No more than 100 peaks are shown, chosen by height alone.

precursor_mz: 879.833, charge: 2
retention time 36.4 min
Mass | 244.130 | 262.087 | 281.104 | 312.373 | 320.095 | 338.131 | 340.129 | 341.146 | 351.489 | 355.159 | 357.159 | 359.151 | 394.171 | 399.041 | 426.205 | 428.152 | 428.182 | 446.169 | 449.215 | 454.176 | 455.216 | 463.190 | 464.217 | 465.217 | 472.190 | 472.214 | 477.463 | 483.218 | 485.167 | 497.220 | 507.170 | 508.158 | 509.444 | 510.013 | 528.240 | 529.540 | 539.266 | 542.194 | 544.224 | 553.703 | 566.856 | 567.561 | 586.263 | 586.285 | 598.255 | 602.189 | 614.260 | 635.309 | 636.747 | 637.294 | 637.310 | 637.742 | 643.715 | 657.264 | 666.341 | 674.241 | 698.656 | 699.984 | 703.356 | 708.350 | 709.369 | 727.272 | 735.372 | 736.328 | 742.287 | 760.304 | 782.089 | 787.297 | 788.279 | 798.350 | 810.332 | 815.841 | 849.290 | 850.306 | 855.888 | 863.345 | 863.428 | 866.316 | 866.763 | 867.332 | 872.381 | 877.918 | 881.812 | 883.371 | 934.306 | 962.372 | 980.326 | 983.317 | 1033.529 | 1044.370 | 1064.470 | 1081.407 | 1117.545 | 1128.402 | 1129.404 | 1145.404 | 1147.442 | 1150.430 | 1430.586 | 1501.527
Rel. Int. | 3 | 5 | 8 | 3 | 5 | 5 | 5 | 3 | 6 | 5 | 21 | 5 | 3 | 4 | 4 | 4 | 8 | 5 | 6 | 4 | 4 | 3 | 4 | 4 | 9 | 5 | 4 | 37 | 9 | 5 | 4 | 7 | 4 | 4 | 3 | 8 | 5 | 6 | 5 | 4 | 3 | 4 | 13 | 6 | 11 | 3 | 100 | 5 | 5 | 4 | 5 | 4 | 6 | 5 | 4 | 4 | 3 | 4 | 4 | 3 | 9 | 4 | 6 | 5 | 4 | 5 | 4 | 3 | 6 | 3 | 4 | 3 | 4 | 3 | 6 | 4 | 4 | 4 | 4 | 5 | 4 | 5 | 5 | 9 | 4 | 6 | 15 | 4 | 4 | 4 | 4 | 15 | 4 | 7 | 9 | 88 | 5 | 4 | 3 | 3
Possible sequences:
* DAAPAGMPGGM(ox)GGMGGM(ox)DF: 0.65
* DAAPAGMPGGMGGM(ox)GGM(ox)DF: 0.25
The peaks do not settle the modification site.
Precursor neutral mass: 1757.651 Da
Annotated peaks (first sequence):
614.260,b7
1145.404,y12
483.218,b6
357.159,PAGM internal
1081.407,y12-64
586.263,a7
485.167,y4
542.194,y5
262.087,GGM(ox) internal
355.159,b4
934.306,y9
465.217,b6-18
428.152,y3
426.205,b5
1501.527,y16

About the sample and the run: The sample was prepared from Brucella abortus. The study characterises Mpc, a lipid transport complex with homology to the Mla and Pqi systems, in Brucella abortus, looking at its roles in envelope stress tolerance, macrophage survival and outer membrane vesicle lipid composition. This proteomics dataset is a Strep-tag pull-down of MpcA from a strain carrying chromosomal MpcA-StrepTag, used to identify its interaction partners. Protease used: trypsin. The mass spectrometer was timsTOF Pro.